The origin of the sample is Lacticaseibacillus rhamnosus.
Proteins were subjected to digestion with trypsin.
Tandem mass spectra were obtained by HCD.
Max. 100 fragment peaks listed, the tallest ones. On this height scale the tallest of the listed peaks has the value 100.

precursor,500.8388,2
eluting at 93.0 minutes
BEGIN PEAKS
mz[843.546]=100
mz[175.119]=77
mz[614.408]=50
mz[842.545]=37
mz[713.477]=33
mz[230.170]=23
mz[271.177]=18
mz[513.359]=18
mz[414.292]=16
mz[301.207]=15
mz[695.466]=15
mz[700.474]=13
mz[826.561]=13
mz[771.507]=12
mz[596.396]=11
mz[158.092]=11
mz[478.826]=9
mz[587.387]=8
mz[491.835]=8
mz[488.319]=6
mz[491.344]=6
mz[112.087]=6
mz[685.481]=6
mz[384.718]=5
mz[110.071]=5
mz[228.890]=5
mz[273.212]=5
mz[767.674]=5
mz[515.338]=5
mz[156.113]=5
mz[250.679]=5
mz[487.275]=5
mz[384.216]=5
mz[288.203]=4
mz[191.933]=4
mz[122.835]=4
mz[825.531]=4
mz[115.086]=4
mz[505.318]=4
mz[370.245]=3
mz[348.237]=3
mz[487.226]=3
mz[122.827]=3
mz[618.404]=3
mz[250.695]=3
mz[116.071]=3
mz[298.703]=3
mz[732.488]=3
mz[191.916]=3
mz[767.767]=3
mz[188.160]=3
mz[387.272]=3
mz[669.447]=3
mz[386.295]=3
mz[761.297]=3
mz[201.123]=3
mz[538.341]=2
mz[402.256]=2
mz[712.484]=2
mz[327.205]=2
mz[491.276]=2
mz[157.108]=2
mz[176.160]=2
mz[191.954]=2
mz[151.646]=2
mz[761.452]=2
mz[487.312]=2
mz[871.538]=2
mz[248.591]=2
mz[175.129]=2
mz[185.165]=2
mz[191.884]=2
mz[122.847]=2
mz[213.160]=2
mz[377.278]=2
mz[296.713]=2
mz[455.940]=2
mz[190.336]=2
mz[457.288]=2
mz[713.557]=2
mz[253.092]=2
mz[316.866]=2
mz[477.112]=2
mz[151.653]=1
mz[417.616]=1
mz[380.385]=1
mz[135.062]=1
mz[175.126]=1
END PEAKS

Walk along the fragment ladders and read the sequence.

With a charge of 2+, the precursor at m/z 500.8388 amounts to 999.663 Da as a neutral molecule.

With water plus a proton (19.018) as the starting point, the y ladder from the C-terminus reads:
y1 175.119: +156.101 = R
y2 288.203: +113.084 = L/I
y3 387.272: +99.069 = V
y4 488.319: +101.047 = T
y5 587.387: +99.068 = V
y6 700.474: +113.087 = L/I
Remaining mass between the last y ion and MH+: 300.20 = A with the terminal +229.16

b series, N-terminal end first, starting from the mass of a proton (1.007):
b1 301.207: +300.200 = A with the terminal +229.16
b2 414.292: +113.085 = L/I
b3 513.359: +99.067 = V
b4 614.408: +101.049 = T
b5 713.477: +99.069 = V
b6 826.561: +113.084 = L/I
Delta mass, final b ion to full peptide (MH+ minus water): 156.10 = R

[TMT6plex]-ALVTVLR matches; calculated mass 999.664 Da. Telling L from I takes more than these masses.

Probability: 99%
Peak identities: {"immonium R-NH3": 112.09, "y1-H2O": 157.11, "y1-NH3": 158.09, "y1": 175.12, "int. LV-CO": 185.17, "int. VT": 201.12, "int. LV": 213.16, "cleaved tag": 230.17, "y2-NH3": 271.18, "a1": 273.21, "y2": 288.20, "b1": 301.21, "y3-NH3": 370.25, "a2": 386.30, "y3": 387.27, "b2": 414.29, "y4": 488.32, "p-H2O(2+)": 491.84, "b3": 513.36, "y5": 587.39, "b4-H2O": 596.40, "b4": 614.41, "a5": 685.48, "b5-H2O": 695.47, "y6": 700.47, "b5": 713.48, "b6": 826.56}